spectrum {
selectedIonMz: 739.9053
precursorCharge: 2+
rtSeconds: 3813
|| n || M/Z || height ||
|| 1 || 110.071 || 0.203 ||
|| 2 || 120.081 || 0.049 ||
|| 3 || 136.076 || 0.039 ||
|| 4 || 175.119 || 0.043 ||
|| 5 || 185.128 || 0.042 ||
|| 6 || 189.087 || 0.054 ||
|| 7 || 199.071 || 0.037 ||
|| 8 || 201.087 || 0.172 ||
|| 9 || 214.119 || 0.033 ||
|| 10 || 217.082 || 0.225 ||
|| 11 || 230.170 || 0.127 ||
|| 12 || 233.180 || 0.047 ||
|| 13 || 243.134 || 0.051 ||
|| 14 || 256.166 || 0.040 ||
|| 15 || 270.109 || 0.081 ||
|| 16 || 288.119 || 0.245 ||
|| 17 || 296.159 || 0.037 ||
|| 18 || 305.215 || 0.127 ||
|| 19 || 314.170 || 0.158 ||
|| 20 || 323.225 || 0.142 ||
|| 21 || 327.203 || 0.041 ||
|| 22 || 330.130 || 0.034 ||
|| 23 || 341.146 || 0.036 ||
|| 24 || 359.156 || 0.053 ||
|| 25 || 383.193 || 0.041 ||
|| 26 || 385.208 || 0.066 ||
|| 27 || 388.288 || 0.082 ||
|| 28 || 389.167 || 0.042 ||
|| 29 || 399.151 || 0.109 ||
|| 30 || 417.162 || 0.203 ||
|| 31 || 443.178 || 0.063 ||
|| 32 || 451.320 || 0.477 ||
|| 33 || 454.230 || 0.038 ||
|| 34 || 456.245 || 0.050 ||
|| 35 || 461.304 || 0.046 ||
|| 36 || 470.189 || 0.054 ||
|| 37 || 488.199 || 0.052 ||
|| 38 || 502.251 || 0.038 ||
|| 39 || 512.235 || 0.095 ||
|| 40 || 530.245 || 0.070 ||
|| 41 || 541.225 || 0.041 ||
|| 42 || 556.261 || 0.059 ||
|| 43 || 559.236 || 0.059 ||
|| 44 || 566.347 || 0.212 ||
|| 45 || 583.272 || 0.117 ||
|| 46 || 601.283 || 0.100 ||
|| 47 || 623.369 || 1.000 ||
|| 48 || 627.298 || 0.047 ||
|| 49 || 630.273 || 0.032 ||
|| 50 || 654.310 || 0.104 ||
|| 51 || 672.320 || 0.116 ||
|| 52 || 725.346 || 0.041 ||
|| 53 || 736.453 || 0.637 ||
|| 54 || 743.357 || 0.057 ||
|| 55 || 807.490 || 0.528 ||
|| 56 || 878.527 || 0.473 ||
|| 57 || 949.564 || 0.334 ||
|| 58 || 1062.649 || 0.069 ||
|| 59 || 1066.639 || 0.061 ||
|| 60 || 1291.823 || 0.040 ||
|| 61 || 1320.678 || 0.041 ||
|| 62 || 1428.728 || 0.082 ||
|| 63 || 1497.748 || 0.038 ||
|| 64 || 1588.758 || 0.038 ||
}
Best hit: SEAELAAALGDK(tmtpro)
Probability correct: 0.99
Also possible: none close
Modifications: a TMTpro tag on K12 | Calculated monoisotopic mass: 1477.7949 Da | Precursor error: +0.8 ppm | Bonds covered: 10 of 11 | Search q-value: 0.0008 | From protein: Lamin B2 (Lmnb2, D3ZLC1) | Location: 155-166 | Protein's organism: Rattus norvegicus | Order not fixed by the main ion series: S1-E2
Assigned peaks: 185.128 [internal LA]; 189.087 [a2]; 199.071 [b2-H2O]; 201.087 [internal EA]; 214.119 [internal AAA]; 217.082 [b2]; 243.134 [internal EL]; 256.166 [internal LAA]; 270.109 [b3-H2O]; 288.119 [b3]; 296.159 [internal AEL-H2O]; 305.215 [tag ion]; 314.170 [internal AEL]; 327.203 [internal LAAA]; 330.130 [internal EAE]; 385.208 [internal AELA]; 389.167 [a4]; 399.151 [b4-H2O]; 417.162 [b4]; 451.320 [y1]; 502.251 [a5]; 512.235 [b5-H2O]; 530.245 [b5]; 566.347 [y2]; 583.272 [b6-H2O]; 601.283 [b6]; 623.369 [y3]; 654.310 [b7-H2O]; 672.320 [b7]; 725.346 [b8-H2O]; 736.453 [y4]; 743.357 [b8]; 807.490 [y5]; 878.527 [y6]; 949.564 [y7]; 1062.649 [y8]

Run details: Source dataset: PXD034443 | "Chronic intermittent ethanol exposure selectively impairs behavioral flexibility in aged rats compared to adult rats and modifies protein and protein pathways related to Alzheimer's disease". Species: Rattus norvegicus. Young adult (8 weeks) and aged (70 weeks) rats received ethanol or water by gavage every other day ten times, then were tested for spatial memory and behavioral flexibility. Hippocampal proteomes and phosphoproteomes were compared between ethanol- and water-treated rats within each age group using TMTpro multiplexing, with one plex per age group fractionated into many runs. Sample conditions: material: hippocampus; time: young adult (8 weeks old at start); tmt mix: ethanol gavage and water gavage rats; fraction: 10. The digesting enzyme was trypsin. Instrument = Q Exactive HF.